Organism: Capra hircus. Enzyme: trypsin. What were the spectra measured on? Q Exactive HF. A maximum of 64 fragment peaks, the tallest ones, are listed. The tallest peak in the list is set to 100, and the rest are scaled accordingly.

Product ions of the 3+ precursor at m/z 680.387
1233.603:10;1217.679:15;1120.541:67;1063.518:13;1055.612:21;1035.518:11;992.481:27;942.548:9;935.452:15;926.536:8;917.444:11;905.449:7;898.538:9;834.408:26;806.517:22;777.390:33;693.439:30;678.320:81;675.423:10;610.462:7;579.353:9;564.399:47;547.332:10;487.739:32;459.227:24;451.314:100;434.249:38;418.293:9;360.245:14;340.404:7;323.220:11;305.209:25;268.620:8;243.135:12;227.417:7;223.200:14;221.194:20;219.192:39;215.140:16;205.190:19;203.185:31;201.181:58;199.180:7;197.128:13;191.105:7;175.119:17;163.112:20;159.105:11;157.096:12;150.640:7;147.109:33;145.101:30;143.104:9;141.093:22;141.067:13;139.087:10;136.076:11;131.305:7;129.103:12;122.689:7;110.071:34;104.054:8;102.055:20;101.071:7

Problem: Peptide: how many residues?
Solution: It has 14 residues.

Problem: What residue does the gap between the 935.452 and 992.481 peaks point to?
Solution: The observed gap, 57.029, agrees with the residue mass of glycine (G), 57.021.

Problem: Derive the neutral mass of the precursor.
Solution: First m/z − 1.00728, then × 3: 2038.139 Da.

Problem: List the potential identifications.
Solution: [iTRAQ8plex]-EEDVGTGAGLLEIK[iTRAQ8plex]
Match probability: 99%

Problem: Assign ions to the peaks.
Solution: 451.314: y1; 678.320: b3; 1120.541: b9; 564.399: y2; 434.249: b1; 777.390: b4; 693.439: y3; 992.481: b7; 834.408: b5; 305.209: intact tag; 806.517: y4; 102.055: imm E; 935.452: b6; 1063.518: b8; 129.103: internal VG-28; 157.096: internal VG; 917.444: b6-18; 1035.518: a8; 675.423: y3-18; 1233.603: b10

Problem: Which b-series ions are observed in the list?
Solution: b1, b3, b4, b5, b6, b7, b8, b9 and b10.

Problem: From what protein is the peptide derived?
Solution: T-complex protein 1 subunit gamma (CCT3, A0A452E968), residues 340 to 353 (other genes whose proteins hold it: 2).